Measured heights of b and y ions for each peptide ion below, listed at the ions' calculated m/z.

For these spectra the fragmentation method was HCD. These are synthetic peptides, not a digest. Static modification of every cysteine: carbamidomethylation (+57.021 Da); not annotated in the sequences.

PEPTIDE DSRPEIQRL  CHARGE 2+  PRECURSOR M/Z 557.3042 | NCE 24
132.102(0.008) <y1>;
203.066(0.006) <b2>;
359.167(0.037) <b3>;
456.275(0.008) <y7^2>;
491.757(0.042) <b8^2>;
499.791(1.000) <y8^2>;
529.346(0.025) <y4>;
585.263(0.029) <b5>;
698.347(0.010) <b6>;
755.441(0.049) <y6>;
826.405(0.007) <b7>

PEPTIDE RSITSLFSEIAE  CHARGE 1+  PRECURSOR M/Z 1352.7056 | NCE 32
244.140(0.125) <b2>;
458.272(0.211) <b4>;
545.304(0.164) <b5>;
805.457(0.133) <b7>;
892.489(0.107) <b8>;
1021.531(1.000) <b9>;
1205.652(0.617) <b11>

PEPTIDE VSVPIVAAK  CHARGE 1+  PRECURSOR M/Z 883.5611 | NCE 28
147.113(0.025) <y1>;
187.108(0.020) <b2>;
218.150(0.034) <y2>;
286.176(0.031) <b3>;
289.187(0.151) <y3>;
383.229(0.071) <b4>;
388.255(0.268) <y4>;
496.313(0.140) <b5>;
595.381(0.093) <b6>;
598.392(1.000) <y6>;
666.419(0.038) <b7>;
697.461(0.073) <y7>;
784.493(0.023) <y8>

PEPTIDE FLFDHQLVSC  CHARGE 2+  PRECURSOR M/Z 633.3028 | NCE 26
179.048(0.537) <y1>;
261.160(0.075) <b2>;
266.081(1.000) <y2>;
365.149(0.110) <y3>;
788.373(0.102) <b6>;
901.457(0.371) <b7>;
1000.525(0.623) <b8>;
1005.446(0.139) <y8>;
1087.557(0.141) <b9>

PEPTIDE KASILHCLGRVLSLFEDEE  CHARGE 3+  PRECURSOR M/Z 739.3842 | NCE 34
148.060(1.000) <y1>;
200.139(0.047) <b2>;
287.171(0.040) <b3>;
325.703(0.037) <b6^2>;
400.255(0.087) <b4>;
405.718(0.044) <b7^2>;
462.260(0.019) <b8^2>;
513.340(0.133) <b5>;
521.173(0.056) <y4>;
568.821(0.101) <b10^2>;
618.356(0.128) <b11^2>;
650.398(0.134) <b6>;
668.241(0.026) <y5>;
674.898(0.265) <b12^2>;
718.414(0.463) <b13^2>;
774.956(0.618) <b14^2>;
810.429(0.041) <b7>;
848.490(0.395) <b15^2>;
913.011(0.276) <b16^2>;
923.513(0.037) <b8>;
970.525(0.551) <b17^2>;
1035.046(0.128) <b18^2>;
1044.525(0.019) <y18^2>;
1348.788(0.012) <b12>

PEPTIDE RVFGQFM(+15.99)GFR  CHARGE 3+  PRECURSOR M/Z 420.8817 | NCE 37
175.119(1.000) <y1>;
202.126(0.049) <b3^2>;
256.177(0.413) <b2>;
322.187(0.111) <y2>;
379.209(0.905) <y3>;
403.245(0.440) <b3>;
460.267(0.728) <b4>;
526.244(0.212) <y4>;
588.325(0.613) <b5>;
673.313(0.109) <y5>;
735.394(0.086) <b6>;
801.371(0.040) <y6>